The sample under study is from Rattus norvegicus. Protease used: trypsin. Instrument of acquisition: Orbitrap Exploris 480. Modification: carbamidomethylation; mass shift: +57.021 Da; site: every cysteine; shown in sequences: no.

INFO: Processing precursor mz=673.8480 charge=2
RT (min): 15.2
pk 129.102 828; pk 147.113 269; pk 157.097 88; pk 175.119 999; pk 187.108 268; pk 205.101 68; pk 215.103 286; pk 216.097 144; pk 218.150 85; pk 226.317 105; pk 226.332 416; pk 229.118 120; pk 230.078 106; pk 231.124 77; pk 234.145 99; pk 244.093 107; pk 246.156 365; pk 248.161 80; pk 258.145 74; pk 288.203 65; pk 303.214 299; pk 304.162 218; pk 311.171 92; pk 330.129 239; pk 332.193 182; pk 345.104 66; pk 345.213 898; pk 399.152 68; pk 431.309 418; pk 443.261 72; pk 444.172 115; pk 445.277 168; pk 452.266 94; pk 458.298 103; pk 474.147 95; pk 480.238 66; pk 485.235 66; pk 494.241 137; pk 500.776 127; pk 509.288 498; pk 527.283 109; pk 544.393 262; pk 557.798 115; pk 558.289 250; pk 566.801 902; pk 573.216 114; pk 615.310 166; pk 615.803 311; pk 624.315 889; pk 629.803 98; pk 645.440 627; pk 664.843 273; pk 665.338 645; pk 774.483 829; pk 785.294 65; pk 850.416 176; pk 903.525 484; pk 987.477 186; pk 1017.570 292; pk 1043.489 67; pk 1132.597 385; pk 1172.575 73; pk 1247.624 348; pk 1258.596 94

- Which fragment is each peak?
  175.119 y1 +R; 303.214 y2 +K; 431.309 y3 +K; 544.393 y4 +I; 645.440 y5 +T; 774.483 y6 +E; 903.525 y7 +E; 452.266 y7^2+; 1017.570 y8 +N; 509.288 y8^2+; 1132.597 y9 +D; 566.801 y9^2+; 1247.624 y10 +D; 624.315 y10^2+; 215.103 b2 +VD; 330.129 b3 +D; 444.172 b4 +N; 573.216 b5 +E; 1172.575 b10; 443.261 y7-18^2+; 500.776 y8-17^2+; 557.798 y9-18^2+; 558.289 y9-17^2+; 615.310 y10-18^2+; 615.803 y10-17^2+; 785.294 b7-18; 187.108 a2; 664.843 precursor-18^2+; 665.338 precursor-17^2+; 216.097 internal NE-28; 230.078 internal DN; 244.093 internal NE; 345.104 internal DDN; 474.147 internal DDNE

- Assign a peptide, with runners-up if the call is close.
  * VDDNEETIKKR, secure

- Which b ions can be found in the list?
  b2, b3, b4, b5 and b10.

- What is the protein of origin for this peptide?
  Adenylate kinase isoenzyme 1 (Ak1, P39069), residues 139 to 149; it is shared, with other genes numbering 1.